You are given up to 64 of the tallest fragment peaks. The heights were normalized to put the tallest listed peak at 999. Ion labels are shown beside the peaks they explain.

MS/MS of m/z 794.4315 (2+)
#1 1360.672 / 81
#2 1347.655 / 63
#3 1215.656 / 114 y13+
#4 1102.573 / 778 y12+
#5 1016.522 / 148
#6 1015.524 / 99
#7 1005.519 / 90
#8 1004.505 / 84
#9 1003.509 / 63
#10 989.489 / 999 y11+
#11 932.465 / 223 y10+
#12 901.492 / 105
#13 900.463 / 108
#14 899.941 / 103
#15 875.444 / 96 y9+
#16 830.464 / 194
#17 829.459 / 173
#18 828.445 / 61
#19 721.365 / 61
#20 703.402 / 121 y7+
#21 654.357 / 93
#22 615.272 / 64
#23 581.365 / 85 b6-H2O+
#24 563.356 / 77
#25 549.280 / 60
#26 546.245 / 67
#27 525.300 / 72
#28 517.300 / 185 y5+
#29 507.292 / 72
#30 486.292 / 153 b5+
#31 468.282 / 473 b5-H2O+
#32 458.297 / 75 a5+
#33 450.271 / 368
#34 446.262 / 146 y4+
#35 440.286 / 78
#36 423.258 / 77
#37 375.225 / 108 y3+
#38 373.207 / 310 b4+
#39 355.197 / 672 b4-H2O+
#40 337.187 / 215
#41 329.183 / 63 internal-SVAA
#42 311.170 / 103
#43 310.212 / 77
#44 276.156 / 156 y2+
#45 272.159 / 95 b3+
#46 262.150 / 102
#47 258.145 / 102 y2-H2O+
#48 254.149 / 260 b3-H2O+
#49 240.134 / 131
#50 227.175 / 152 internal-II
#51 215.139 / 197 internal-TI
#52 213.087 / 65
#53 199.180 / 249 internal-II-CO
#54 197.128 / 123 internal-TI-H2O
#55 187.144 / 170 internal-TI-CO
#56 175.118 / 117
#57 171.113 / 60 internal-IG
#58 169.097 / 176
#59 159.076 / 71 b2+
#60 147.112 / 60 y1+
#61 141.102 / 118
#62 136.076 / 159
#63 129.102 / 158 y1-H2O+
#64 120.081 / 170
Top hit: GTITIIGGGDSVAAVEK (0.99)
Calculated mass: 1586.8516 Da; Precursor mass error: -2.0 ppm; Backbone bonds with an ion: 13 of 16; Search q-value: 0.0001; Measured neutral mass: 1586.848 Da; Order not fixed by the main ion series: G1-T2, G9-D10, S11-V12

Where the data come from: Experimental condition: organism: cyanobacterial consortium (Candidatus Phormidium alkaliphilum with heterotrophic bacteria); material: cell pellet; treatment: 13C-bicarbonate (2% 13C); setting: stirred photobioreactor, 16:8 h light:dark. The digest was prepared with trypsin. Acquired on Q Exactive with HCD.